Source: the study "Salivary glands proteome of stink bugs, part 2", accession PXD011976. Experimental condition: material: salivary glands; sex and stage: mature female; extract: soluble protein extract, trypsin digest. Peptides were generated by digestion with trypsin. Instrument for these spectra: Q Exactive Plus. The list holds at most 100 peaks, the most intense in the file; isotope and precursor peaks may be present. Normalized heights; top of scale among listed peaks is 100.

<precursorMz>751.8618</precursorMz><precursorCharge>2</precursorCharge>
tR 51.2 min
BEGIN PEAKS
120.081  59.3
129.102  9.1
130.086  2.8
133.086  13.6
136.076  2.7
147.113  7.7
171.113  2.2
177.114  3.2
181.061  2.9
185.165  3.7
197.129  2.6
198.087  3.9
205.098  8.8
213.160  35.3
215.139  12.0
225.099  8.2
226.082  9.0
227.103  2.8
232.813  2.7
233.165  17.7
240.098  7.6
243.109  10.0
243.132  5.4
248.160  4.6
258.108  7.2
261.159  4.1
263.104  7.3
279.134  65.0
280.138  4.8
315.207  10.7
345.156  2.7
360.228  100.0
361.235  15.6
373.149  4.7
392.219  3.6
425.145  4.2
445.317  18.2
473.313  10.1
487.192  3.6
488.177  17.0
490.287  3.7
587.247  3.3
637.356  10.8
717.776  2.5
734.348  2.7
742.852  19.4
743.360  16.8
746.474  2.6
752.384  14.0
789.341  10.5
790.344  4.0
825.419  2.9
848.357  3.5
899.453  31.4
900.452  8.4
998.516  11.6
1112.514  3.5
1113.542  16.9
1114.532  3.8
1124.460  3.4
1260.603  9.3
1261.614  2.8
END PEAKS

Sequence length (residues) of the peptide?
12 amino acid residues.

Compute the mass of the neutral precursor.
It comes to 1501.709 Da, via (m/z − 1.00728) × 2.

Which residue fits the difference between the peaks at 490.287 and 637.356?
gap=147.069; residue=phenylalanine (F); residue mass=147.068

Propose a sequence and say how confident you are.
QNFDVFDFELTK
Chance of being right: 0.99

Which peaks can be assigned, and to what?
120.081 → immonium F
129.102 → y1-H2O
130.086 → y1-NH3
147.113 → y1
225.099 → b2-H2O
226.082 → b2-NH3
243.109 → b2
248.160 → y2
373.149 → b3-NH3
487.192 → b4-H2O
488.177 → b4-NH3
490.287 → y4
587.247 → b5-NH3
637.356 → y5
742.852 → parent-H2O++
743.360 → parent-H2O++ M+1
848.357 → b7-H2O
899.453 → y7
900.452 → y7 M+1
998.516 → y8
1113.542 → y9
1124.460 → b9-H2O
1260.603 → y10
1261.614 → y10 M+1

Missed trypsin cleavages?
Zero.

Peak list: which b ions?
b2.

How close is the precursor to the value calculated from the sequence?
The mass error is +0.1 ppm, as the calculated m/z is 751.8617.